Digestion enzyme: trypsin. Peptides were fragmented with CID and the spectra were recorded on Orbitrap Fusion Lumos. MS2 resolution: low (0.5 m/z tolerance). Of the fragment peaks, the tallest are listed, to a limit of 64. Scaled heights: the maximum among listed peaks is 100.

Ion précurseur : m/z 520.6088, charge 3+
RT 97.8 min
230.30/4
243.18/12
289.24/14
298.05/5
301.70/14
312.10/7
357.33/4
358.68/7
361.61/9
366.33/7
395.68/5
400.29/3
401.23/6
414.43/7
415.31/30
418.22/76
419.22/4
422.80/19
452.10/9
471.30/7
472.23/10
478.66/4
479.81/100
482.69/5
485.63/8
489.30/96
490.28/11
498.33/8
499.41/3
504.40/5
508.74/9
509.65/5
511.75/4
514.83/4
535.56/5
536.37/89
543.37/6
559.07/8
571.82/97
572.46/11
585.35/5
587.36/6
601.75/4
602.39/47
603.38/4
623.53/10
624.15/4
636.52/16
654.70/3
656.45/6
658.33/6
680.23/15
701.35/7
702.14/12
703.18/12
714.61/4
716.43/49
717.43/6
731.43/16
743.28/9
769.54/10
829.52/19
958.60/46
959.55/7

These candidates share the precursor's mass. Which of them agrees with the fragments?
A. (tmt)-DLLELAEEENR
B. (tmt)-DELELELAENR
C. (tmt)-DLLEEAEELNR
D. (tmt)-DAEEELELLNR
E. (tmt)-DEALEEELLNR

Result: B, (tmt)-DELELELAENR. A count of matched b and y ions gives 3 for A, 13 for B, 5 for C, 3 for D and 5 for E.

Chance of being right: 99%
Annotation: 289.24 [y2], 301.70 [y5^2], 366.33 [y6^2], 400.29 [y3-H2O], 401.23 [y3-NH3], 415.31 [b5^2], 418.22 [y3], 419.22 [y3 13C], 422.80 [y7^2], 472.23 [y4-NH3], 479.81 [b6^2], 489.30 [y4], 490.28 [y4 13C], 536.37 [b7^2], 571.82 [b8^2], 585.35 [y5-NH3], 587.36 [b3], 602.39 [y5], 603.38 [y5 13C], 636.52 [b9^2], 716.43 [b4], 717.43 [b4 13C], 731.43 [y6], 829.52 [b5], 958.60 [b6], 959.55 [b6 13C]